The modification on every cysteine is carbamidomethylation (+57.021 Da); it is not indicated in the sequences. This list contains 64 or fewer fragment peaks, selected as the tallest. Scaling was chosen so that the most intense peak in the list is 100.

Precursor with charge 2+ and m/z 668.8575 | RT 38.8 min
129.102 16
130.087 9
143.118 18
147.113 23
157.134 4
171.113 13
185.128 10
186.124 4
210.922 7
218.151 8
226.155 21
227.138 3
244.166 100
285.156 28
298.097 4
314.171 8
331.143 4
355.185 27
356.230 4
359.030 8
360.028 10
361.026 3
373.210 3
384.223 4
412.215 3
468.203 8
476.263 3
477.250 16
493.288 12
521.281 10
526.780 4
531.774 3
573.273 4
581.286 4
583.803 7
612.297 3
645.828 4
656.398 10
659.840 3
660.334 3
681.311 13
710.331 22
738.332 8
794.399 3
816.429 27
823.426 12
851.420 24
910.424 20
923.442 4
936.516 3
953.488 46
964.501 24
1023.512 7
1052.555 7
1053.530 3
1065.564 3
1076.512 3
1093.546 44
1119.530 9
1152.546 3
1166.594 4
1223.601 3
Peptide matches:
- GLNVHCGLIEPK (0.99)
Calculated monoisotopic mass: 1335.6969 Da; Matched intensity: 73%; Backbone bonds with an ion: 10 of 11; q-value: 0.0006; Protein match: Ketol-acid reductoisomerase (NADP(+)) (ilvC, Q57CC7); Location: 109-120; Species: Brucella abortus; Termini: one end was not made by the enzyme
Fragment matches: 244.17 y(2) | 953.49 y(8) | 1093.55 b(10) | 285.16 b(3) | 816.43 y(7) | 851.42 b(8) | 964.50 b(9) | 147.11 y(1) | 226.16 y(2)-H2O | 143.12 a(2) | 129.10 y(1)-H2O | 477.25 y(8)++ | 681.31 b(6) | 171.11 b(2) | 823.43 a(8) | 493.29 a(5) | 656.40 y(6) | 521.28 b(5) | 130.09 y(1)-NH3 | 738.33 b(7) | 468.20 HCGL internal | 1052.56 y(9) | 583.80 y(10)++ | 1166.59 y(10) | 356.23 a(4) | 331.14 CGL internal | 298.10 HC internal | 384.22 b(4) | 526.78 y(9)++ | 373.21 y(3) | 1076.51 b(10)-NH3 | 227.14 y(2)-NH3

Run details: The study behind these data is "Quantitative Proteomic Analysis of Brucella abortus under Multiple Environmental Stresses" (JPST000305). Source organism: Brucella abortus. The protease here was trypsin. MS instrument: Q Exactive.